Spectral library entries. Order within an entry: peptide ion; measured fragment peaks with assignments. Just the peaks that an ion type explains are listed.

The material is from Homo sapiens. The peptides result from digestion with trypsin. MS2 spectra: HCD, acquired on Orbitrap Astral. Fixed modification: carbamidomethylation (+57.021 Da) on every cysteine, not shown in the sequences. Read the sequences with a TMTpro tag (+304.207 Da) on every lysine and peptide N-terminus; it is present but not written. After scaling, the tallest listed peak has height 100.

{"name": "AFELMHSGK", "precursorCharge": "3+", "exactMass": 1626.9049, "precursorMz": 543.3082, "moz": [110.07,765.45,652.36,595.37,896.48,508.34,732.43,366.72,357.71,523.32,376.25,305.21,737.45,624.36,120.08,451.32,277.12,225.10,269.11,868.49,553.30,976.55], "rel": [100,59,51,49,30,20,17,15,13,12,10,8,6,6,5,5,5,4,4,4,4,4], "ion": ["H immonium","b_4","b_3","y_3","b_5","y_2","y_4","y_4(2+)","y_4-H2O(2+)","b_2","b_1","whole tag","a_4","a_3","F immonium","y_1","internal FE","internal HS","internal MH","a_5","y_7(2+)","y_6"]}
Match confidence: high, 99%